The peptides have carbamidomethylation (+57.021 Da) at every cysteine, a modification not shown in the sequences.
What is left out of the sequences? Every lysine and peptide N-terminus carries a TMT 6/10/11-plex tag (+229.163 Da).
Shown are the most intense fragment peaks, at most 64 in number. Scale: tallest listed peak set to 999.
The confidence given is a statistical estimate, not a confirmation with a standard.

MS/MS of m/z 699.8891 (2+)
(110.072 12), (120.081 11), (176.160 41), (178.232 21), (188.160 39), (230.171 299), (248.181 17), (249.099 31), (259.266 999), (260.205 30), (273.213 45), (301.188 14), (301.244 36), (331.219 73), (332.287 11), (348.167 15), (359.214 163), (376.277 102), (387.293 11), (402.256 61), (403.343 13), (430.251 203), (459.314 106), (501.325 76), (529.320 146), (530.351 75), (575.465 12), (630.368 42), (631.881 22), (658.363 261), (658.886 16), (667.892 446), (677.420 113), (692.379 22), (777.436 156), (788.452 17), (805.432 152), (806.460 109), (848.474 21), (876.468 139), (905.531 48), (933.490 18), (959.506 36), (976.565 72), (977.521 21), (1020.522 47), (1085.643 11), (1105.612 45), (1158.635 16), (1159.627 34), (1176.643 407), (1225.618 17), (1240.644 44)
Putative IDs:
1. EAVEFAM[+15.9949]K (prob. 99%)
Modifications: oxidation on M7
Chemical formula: C57[13C]8H105N11[15N]2O18S
Precursor error: +0.4 ppm
Share of listed intensity explained: 58%
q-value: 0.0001
Protein: Aspartyl/glutamyl-tRNA(Asn/Gln) amidotransferase subunit B (gatB, O30509)
Protein positions: 54-61
Organism: Bacillus subtilis
Peak annotations:
ion	m/z
precursor-CH4SO²⁺	667.892
tag ion	230.171
b(4)	658.363
b(2)	430.251
b(1)	359.214
a(5)	777.436
b(5)	805.432
b(3)	529.320
b(6)	876.468
y(4)-CH4SO	677.420
y(5)-CH4SO	806.460
y(2)-CH4SO	459.314
y(1)	376.277
a(3)	501.325
y(3)-CH4SO	530.351
a(1)	331.219
y(7)-CH4SO	976.565
a(2)	402.256
y(6)-CH4SO	905.531
a(4)	630.368
b(7)-CH4SO	959.506
a(6)	848.474
F immonium	120.081

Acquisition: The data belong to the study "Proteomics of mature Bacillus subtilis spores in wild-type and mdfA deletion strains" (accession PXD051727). The material is from Bacillus subtilis PY79. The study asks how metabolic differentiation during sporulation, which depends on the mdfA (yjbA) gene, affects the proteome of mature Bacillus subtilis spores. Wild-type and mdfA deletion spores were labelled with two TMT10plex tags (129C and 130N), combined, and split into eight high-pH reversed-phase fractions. Sample conditions: strain: PY79; material: mature spores; extract: high pH reversed-phase peptide fraction; fraction: 3. The digestion used trypsin. What were the spectra measured on? Orbitrap Fusion.